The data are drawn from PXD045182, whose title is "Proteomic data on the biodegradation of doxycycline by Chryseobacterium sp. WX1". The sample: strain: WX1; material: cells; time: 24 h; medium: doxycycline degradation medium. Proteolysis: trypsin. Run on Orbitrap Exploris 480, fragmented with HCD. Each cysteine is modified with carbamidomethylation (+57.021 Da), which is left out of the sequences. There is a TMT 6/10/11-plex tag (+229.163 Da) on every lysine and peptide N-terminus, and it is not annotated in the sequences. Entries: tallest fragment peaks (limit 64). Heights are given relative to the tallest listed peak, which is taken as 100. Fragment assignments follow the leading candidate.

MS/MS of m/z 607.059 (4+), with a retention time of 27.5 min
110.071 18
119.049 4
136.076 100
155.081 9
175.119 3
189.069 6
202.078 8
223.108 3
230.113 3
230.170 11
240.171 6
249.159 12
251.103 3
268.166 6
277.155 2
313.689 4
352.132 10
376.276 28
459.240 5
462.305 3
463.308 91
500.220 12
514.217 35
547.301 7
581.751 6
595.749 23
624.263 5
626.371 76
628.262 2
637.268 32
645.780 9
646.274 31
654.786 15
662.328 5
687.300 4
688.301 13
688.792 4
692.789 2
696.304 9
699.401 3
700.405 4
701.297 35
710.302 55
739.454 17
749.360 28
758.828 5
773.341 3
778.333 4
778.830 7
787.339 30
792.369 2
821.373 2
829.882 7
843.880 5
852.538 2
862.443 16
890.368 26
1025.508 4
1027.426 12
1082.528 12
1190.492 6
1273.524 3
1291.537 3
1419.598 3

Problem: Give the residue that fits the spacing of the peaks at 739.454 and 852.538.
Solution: The residue mass of leucine or isoleucine (L/I) is 113.084, which matches the gap of 113.084.

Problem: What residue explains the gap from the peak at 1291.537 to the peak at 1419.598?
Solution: The residue matching the gap of 128.061 is glutamine (Q), residue mass 128.059.

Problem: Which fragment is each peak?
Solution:
376.276,y1 +K
463.308,y2 +S
626.371,y3 +Y
313.689,y3(2+)
739.454,y4 +L
852.538,y5 +L
459.240,b2 +ND
890.368,b6
1027.426,b7 +H
514.217,b7(2+)
1190.492,b8 +Y
595.749,b8(2+)
1291.537,b9 +T
646.274,b9(2+)
1419.598,b10 +Q
710.302,b10(2+)
758.828,b11(2+) +P
787.339,b12(2+) +G
843.880,b13(2+) +L
1273.524,b9-H2O
637.268,b9-H2O(2+)
701.297,b10-H2O(2+)
778.333,b12-H2O(2+)
778.830,b12-NH3(2+)
155.081,internal-PG
223.108,internal-YS-CO
230.113,internal-TQ
249.159,internal-LY-CO
251.103,internal-YS
268.166,internal-PGL
277.155,internal-LY
110.071,imm(H)
136.076,imm(Y)
230.170,cleaved tag

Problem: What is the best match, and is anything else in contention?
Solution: NDNDSDHYTQPGLLYSK
Confidence: highly likely, 90%
Lower-ranked matches: nothing close

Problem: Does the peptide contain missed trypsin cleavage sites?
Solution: Zero missed sites.

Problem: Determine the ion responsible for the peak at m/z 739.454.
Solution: m/z 739.454 is due to y4, that is, the last 4 residues (LYSK), charge 1+.

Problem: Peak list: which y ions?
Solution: y1, y2, y3, y4 and y5.